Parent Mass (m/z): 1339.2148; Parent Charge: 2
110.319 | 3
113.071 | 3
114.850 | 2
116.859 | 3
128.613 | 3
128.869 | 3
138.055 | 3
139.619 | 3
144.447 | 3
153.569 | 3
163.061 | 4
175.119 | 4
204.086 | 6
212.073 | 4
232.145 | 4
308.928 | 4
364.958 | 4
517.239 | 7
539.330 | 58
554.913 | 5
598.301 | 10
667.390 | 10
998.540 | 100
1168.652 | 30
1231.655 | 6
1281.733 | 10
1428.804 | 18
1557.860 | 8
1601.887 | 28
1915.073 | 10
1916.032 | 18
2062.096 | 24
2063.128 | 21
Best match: GMNLTVFGGTVTAFLGIPYAQPPLGR (90%)
Elemental formula: C124H193N31O33S
Monoisotopic mass: 2676.4098 Da
Error: +2.0 ppm
From protein: Cholinesterase (BCHE, P06276)
Species: Homo sapiens
Residues whose order the peaks leave open: G1-T5, F7-A13, G16-I17, P18-A20, P22-G25
Annotation:
* 175.119 = y(1)+
* 539.330 = y(5)+
* 667.390 = y(6)+
* 998.540 = y(9)+
* 1168.652 = y(11)+
* 1281.733 = y(12)+
* 1428.804 = y(13)+
* 2062.096 = y(20)+
* 517.239 = b(5)+
* 598.301 = b(6)-H2O+

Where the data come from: The sample comes from Homo sapiens. The protease used was trypsin. Fragmentation method: HCD.